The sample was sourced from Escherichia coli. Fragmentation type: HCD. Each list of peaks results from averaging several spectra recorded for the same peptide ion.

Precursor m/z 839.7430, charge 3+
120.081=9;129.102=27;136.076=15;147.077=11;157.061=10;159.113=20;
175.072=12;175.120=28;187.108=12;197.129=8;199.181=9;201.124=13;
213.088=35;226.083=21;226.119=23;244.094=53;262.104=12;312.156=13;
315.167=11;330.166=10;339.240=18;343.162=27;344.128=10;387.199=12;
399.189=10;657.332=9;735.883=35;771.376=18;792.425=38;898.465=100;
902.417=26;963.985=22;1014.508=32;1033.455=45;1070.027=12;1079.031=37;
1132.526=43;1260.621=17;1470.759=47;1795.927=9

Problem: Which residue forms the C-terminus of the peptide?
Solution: That is arginine (R).

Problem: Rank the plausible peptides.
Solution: SSSVETMPDLPLKVMMNVGNPDR
ID confidence: 0.99

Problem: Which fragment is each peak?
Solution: y16^2 at 898.47 | b3-H2O at 244.09 | y13 at 1470.76 | y9 at 1033.46 | y10 at 1132.53 | y14^2 at 792.43 | y19^2 at 1079.03 | internal-PD at 213.09 | y13^2 at 735.88 | y18^2 at 1014.51 | y1 at 175.12 | b4-H2O at 343.16 | y8 at 902.42 | y17^2 at 963.99 | internal-SV-CO at 159.11 | y7 at 771.38 | internal-PLK at 339.24 | y11 at 1260.62 | internal-VET-H2O at 312.16 | y3 at 387.20 | internal-SV at 187.11 | y19-H2O^2 at 1070.03 | b2 at 175.07 | b3 at 262.10 | a2 at 147.08 | internal-VET at 330.17 | internal-MPD at 344.13 | b2-H2O at 157.06 | y16 at 1795.93 | y6 at 657.33

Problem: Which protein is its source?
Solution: Phosphoenolpyruvate synthase (ppsA, P23538), residues 473 to 495.